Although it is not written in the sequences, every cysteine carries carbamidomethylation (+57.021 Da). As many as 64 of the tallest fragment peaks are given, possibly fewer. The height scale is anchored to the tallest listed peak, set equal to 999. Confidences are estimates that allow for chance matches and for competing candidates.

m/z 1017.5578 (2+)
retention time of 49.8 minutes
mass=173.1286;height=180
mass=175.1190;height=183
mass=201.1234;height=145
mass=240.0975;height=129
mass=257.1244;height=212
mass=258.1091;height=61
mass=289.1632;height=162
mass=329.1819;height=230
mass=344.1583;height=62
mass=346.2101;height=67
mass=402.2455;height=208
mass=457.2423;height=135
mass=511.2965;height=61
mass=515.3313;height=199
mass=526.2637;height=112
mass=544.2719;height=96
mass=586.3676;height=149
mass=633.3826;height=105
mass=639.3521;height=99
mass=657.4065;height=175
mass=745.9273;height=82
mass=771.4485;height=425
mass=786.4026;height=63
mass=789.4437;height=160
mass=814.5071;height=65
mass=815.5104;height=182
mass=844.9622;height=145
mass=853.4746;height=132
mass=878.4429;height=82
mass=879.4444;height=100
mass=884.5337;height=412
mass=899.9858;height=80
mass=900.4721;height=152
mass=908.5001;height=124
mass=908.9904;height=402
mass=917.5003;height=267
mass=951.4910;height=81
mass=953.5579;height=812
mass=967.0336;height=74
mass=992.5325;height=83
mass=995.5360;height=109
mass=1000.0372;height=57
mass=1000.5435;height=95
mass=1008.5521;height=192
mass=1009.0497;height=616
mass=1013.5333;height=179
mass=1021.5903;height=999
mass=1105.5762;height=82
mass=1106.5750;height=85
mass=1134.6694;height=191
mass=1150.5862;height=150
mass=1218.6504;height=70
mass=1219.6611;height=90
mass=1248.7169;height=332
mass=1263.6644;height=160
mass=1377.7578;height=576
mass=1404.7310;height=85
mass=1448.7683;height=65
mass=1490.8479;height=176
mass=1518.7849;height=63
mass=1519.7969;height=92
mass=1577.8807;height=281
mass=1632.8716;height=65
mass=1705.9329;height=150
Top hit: TVQQSIENIHLNAALLNR
Match confidence: 99%
Alternatives: nothing close
Formula: C87H148N28O28
Calculated mass: 2033.1018 Da
Precursor mass error: -0.4 ppm
Intensity explained: 77%
Backbone bonds with an ion: 17 of 17
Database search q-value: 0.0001
Source protein: Aminopeptidase (PSYICH_LOCUS6241, A0A9P0CUU5)
Annotated peaks:
  173.13 a2
  175.12 y1
  201.12 b2
  257.12 internal QQ
  289.16 y2
  329.18 b3
  344.16 internal QQS
  402.25 y3
  457.24 b4
  511.30 y9²⁺
  515.33 y4
  526.26 b5-H2O
  544.27 b5
  586.37 y5
  639.35 b6-H2O
  657.41 y6
  745.93 y13²⁺
  771.45 y7
  786.40 b7
  789.44 y14²⁺
  844.96 y15-NH3²⁺
  853.47 y15²⁺
  884.53 y8
  908.50 y16-H2O²⁺
  908.99 y16-NH3²⁺
  917.50 y16²⁺
  967.03 y17²⁺
  1008.55 parent-H2O²⁺
  1009.05 parent-NH3²⁺
  1013.53 b9
  1021.59 y9
  1134.67 y10
  1150.59 b10
  1248.72 y11
  1263.66 b11
  1377.76 y12
  1448.77 b13
  1490.85 y13
  1519.80 b14
  1577.88 y14
  1632.87 b15
  1705.93 y15

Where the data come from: Organism: Psylliodes chrysocephalus. Digestion enzyme: trypsin. The peptide ions were fragmented by HCD; the mass spectrometer was Q Exactive.